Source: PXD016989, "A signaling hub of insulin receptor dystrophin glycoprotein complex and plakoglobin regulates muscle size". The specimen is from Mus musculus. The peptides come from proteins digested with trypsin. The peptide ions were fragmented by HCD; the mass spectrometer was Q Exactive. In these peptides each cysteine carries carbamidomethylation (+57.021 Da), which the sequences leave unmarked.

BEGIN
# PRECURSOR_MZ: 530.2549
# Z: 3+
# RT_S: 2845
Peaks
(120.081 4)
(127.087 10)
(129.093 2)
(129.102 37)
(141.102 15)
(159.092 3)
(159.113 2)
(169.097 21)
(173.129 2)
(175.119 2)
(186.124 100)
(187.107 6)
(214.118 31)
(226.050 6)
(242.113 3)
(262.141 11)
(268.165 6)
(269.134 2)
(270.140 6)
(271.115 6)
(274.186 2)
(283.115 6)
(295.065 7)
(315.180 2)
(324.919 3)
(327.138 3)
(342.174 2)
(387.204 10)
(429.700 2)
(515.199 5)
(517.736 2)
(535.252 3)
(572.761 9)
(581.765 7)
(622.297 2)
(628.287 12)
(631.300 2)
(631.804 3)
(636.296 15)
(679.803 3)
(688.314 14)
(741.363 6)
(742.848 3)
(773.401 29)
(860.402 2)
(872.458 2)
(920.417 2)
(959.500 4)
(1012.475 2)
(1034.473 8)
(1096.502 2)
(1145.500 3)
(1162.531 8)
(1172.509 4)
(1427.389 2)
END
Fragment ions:
- 262.141: y2 +KD
- 535.252: y4 +SW
- 636.296: y5 +T
- 920.417: y7 +FH
- 1034.473: y8 +N
- 517.736: y8 2+
- 1162.531: y9 +Q
- 581.765: y9 2+
- 631.300: y10 2+ +V
- 688.314: y11 2+ +N
- 214.118: b2 +NV
- 1145.500: y9-NH3
- 572.761: y9-H2O 2+
- 622.297: y10-H2O 2+
- 679.803: y11-NH3 2+
- 186.124: a2
- 315.180: internal WK
- 342.174: internal NVQ
- 120.081: immonium F
- 159.092: immonium W
- 631.804: y10 2+ isotope
Possible peptides:
  NVNVQNFHTSWKD, 0.99
Mods: none | Share of listed intensity explained: 50% | Bonds covered: 8 of 12 | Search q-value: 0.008 | Order not fixed by the main ion series: N1-V2, F7-H8, S10-W11, K12-D13